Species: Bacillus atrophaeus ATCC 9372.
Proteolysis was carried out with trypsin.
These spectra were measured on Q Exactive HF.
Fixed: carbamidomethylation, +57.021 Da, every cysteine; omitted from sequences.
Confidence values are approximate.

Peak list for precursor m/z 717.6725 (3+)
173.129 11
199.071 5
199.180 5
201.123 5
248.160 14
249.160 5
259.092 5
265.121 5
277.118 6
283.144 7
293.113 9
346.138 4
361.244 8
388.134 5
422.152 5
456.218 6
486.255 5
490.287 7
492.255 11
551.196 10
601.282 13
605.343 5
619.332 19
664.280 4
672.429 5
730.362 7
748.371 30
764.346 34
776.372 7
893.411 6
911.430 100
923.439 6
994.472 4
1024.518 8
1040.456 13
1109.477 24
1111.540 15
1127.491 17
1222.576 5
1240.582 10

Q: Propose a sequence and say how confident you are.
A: KDELDYFESIYEEEITK
Match confidence: 99%

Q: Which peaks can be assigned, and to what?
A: 248.160 (y2), 361.244 (y3), 490.287 (y4), 619.332 (y5), 748.371 (y6), 1024.518 (y8), 1111.540 (y9), 486.255 (b4), 601.282 (b5), 764.346 (b6), 1040.456 (b8), 1127.491 (b9), 1240.582 (b10), 730.362 (y6-H2O), 893.411 (b7-H2O), 1109.477 (b9-H2O), 173.129 (internal-SI-CO), 201.123 (internal-SI), 259.092 (internal-EE), 277.118 (internal-FE), 293.113 (internal-YE), 388.134 (internal-EEE), 551.196 (internal-YEEE)

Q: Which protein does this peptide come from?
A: PhoH-like protein (BATR1942_10980, A0ABN3ZC73), residues 90 to 106.

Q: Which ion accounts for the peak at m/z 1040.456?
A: The peak at m/z 1040.456 belongs to b8, i.e. the first 8 residues (KDELDYFE), charge 1+.